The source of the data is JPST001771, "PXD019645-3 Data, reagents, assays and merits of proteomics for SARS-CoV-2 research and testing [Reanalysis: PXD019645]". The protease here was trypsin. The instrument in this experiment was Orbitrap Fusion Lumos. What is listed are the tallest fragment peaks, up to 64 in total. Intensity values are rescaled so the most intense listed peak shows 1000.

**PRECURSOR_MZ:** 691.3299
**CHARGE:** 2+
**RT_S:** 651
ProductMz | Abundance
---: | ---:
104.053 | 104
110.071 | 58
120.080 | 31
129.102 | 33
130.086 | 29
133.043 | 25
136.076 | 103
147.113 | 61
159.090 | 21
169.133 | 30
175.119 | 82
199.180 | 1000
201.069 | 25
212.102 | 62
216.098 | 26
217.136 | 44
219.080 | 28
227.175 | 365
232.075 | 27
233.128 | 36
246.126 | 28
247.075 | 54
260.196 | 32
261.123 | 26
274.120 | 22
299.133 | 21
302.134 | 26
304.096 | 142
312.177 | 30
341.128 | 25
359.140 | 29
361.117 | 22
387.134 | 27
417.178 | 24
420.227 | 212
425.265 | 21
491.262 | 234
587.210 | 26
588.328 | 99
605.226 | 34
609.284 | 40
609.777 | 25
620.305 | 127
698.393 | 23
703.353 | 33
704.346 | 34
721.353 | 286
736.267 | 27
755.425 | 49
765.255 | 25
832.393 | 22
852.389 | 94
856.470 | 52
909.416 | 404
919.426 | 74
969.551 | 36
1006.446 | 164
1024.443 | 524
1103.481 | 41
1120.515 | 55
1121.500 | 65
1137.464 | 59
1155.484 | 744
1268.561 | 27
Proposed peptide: LIMDGMTEAC(+57.02)IK 0.99
Mods: carbamidomethylation on C10
Molecular formula: C57H100N14O19S3
Calculated mass: 1380.6451 Da
Mass error: +0.1 ppm
Precursor neutral mass: 1380.645 Da
Residues the ladder does not order: none
Fragment matches: 104.053 (imm(M)), 129.102 (y1-H2O), 130.086 (y1-NH3), 133.043 (imm(C(cam))), 147.113 (y1), 199.180 (a2), 219.080 (MD-CO internal), 227.175 (b2), 232.075 (AC(+57.02) internal), 246.126 (C(+57.02)I-CO internal), 247.075 (MD internal), 260.196 (y2), 274.120 (C(+57.02)I internal), 302.134 (TEA internal), 304.096 (MDG internal), 361.117 (EAC(+57.02) internal), 417.178 (IMDG internal), 420.227 (y3), 491.262 (y4), 620.305 (y5), 721.353 (y6), 852.389 (y7), 909.416 (y8), 1024.443 (y9), 1137.464 (y10-H2O), 1155.484 (y10), 1268.561 (y11)